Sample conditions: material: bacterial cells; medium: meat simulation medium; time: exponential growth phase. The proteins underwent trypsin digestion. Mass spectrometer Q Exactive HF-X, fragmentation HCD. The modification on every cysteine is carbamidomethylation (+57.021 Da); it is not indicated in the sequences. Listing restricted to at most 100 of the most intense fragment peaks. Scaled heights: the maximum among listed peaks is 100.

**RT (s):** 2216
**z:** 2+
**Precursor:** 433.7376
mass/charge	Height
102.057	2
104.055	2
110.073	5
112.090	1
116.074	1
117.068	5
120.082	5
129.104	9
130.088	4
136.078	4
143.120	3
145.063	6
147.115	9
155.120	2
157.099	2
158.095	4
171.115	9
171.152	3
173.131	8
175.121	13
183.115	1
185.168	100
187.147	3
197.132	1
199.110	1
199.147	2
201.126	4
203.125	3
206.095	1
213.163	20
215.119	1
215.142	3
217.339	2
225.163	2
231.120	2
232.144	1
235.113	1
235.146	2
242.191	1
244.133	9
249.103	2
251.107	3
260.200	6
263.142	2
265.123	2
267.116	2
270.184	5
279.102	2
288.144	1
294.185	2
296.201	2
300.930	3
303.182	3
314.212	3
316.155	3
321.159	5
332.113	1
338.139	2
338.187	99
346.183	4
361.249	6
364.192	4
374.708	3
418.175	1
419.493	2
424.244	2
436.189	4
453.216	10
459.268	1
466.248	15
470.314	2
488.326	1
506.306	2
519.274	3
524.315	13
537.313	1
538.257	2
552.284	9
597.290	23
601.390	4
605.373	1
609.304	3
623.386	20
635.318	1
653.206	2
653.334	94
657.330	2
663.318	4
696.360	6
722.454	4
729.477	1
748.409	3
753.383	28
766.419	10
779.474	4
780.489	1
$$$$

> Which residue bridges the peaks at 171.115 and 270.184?
The observed gap, 99.069, agrees with the residue mass of valine (V), 99.068.

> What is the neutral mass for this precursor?
865.461 Da, obtained as 2 × (m/z − 1.00728).

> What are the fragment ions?
753.383 is y7; 597.290 is y5; 466.248 is y4; 175.121 is y1; 171.115 is b2; 696.360 is y6; 270.184 is b3; 136.078 is Y immonium; 158.095 is y1-17; 303.182 is y3; 143.120 is a2; 104.055 is M immonium; 215.119 is y2-17; 232.144 is y2; 242.191 is a3; 112.090 is R-17 immonium

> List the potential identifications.
1. IGVMYAGR (0.99)
Apparently also in the isolation window: SGVVYTIK (2+), giving 145.063 is b2; 147.115 is y1; 244.133 is b3; 260.200 is y2; 361.249 is y3; 524.315 is y4; 623.386 is y5; 722.454 is y6; 779.474 is y7